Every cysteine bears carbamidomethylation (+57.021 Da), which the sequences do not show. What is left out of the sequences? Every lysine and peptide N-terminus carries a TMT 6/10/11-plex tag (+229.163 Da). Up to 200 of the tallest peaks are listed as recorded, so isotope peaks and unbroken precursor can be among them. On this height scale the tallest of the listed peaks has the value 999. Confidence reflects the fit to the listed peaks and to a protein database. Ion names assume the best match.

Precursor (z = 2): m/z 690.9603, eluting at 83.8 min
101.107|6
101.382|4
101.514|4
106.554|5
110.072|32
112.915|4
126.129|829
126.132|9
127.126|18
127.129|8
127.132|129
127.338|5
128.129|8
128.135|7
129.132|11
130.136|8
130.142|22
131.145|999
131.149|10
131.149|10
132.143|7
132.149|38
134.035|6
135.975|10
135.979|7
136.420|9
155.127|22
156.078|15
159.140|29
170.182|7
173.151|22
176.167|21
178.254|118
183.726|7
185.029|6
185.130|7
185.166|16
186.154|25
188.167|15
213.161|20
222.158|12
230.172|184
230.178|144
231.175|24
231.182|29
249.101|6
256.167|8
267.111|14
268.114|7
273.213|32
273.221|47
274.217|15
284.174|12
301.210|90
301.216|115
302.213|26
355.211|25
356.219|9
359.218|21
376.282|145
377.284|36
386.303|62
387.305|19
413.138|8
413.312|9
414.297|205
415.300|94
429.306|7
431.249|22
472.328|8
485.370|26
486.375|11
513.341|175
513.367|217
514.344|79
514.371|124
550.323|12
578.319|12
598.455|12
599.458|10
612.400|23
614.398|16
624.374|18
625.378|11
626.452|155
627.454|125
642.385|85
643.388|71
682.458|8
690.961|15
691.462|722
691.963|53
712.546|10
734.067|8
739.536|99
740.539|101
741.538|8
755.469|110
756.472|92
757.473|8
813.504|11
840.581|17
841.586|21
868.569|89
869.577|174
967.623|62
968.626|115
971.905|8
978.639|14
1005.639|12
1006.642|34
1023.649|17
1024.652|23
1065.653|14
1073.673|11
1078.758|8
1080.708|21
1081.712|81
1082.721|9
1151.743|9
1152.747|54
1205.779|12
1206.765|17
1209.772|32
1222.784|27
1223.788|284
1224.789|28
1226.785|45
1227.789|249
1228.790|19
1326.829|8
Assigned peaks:
- 376.282: y1
- 513.341: y2
- 642.385: y3
- 755.469: y4
- 967.623: y6
- 1080.708: y7
- 301.210: b1
- 414.297: b2
- 513.367: b3
- 626.452: b4
- 739.536: b5
- 1005.639: b7
- 624.374: y3-18
- 273.213: a1
- 386.303: a2
- 485.370: a3
- 598.455: a4
- 690.961: prec(2+)
- 356.219: int. ILE
- 110.072: imm(H)
- 230.172: intact tag
- 126.129: reporter ion
- 126.132: reporter ion
- 127.126: reporter ion
- 127.129: reporter ion
- 127.132: reporter ion
- 128.129: reporter ion
- 128.135: reporter ion
- 129.132: reporter ion
- 130.136: reporter ion
- 130.142: reporter ion
- 131.145: reporter ion
- 131.149: reporter ion
- 131.149: reporter ion
- 231.175: intact tag M+1
- 302.213: b1 M+1
- 377.284: y1 M+1
- 387.305: a2 M+1
- 415.300: b2 M+1
- 486.375: a3 M+1
- 514.344: y2 M+1
- 514.371: b3 M+1
- 599.458: a4 M+1
- 625.378: y3-18 M+1
- 627.454: b4 M+1
- 643.388: y3 M+1
- 756.472: y4 M+1
- 757.473: y4 M+2
Possible identities:
#1 AIVILEHK	firm
Modifications: only the fixed ones
Chemical formula: C59[13C]8H115N13[15N]2O15
Theoretical neutral mass: 1379.8906 Da
Bonds covered: 7 of 7
Source protein: FMN-binding domain protein (Dhaf_0738, B8FW16)
Location: 92-99
Organism: Desulfitobacterium hafniense
Order not fixed by the main ion series: none

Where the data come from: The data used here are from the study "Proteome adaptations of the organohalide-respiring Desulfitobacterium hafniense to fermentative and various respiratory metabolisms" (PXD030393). In terms of species, the sample is from Desulfitobacterium hafniense DCB-2. Experimental condition: strain: DCB-2; material: cells; extract: OFF-Gel peptide fraction; fraction: 10. The digesting enzyme was trypsin. The measurements used Orbitrap Fusion Lumos as the mass spectrometer and HCD for fragmentation.